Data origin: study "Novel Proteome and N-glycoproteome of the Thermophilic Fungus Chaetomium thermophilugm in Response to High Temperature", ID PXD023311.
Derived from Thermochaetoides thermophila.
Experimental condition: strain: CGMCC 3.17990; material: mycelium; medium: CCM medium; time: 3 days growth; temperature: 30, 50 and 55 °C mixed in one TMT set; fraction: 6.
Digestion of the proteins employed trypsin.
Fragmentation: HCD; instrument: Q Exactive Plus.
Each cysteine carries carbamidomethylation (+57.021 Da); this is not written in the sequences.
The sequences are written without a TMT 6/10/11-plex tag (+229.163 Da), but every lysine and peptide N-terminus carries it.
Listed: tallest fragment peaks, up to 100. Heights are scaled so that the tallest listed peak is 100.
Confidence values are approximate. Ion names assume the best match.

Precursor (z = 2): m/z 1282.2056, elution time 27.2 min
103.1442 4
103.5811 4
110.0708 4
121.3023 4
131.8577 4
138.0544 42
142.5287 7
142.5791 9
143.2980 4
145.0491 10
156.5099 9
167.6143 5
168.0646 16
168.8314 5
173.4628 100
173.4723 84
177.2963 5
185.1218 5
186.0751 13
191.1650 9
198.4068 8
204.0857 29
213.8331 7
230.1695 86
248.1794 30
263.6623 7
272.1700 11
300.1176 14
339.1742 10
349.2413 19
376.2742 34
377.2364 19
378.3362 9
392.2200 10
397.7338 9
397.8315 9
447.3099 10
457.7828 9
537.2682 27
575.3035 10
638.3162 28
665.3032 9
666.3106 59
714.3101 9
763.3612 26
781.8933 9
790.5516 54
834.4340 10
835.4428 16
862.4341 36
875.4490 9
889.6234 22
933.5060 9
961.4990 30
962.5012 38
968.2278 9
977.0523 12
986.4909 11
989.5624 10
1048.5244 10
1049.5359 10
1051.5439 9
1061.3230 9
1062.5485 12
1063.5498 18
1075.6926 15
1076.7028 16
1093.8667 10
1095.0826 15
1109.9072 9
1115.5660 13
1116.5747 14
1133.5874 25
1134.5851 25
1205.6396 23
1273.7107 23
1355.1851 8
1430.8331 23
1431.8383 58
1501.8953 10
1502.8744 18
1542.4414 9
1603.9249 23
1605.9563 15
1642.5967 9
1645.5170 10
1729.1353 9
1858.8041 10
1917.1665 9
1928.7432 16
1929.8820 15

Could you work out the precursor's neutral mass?
(m/z − 1.00728) × 2 = 2562.397 Da.

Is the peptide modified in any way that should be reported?
None to report.

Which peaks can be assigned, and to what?
376.2742  y1
790.5516  y3
889.6234  y4
1075.6926  y5
1430.8331  y8
1501.8953  y9
377.2364  b1
537.2682  b2
666.3106  b3
763.3612  b4
862.4341  b5
961.4990  b6
1062.5485  b7
1133.5874  b8
1115.5660  b8-H2O
349.2413  a1
638.3162  a3
834.4340  a5
933.5060  a6
1273.7107  precursor-NH3²⁺
230.1695  tag ion
1076.7028  y5 iso1
1116.5747  b8-H2O iso1
1134.5851  b8 iso1

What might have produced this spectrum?
FCEPVVTAPEEWVGKK - 99%